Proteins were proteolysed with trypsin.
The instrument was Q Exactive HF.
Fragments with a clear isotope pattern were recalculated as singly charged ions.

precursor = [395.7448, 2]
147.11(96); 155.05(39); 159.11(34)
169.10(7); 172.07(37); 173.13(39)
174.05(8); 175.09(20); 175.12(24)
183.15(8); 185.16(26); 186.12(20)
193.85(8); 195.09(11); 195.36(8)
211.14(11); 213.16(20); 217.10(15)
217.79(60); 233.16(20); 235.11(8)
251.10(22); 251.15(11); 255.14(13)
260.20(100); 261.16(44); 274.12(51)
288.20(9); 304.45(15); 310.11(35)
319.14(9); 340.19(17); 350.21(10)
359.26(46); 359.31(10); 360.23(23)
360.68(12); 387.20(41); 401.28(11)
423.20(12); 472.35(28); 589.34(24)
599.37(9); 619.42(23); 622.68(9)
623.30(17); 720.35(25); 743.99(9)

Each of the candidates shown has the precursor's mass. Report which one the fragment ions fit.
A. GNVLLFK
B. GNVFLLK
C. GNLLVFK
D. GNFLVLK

Answer D: GNFLVLK.

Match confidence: almost certain
Peak labels: 147.11: y1, 155.05: b2-NH3, 172.07: b2, 260.20: y2, 319.14: b3, 359.26: y3, 360.23: internal-FLV, 472.35: y4, 619.42: y5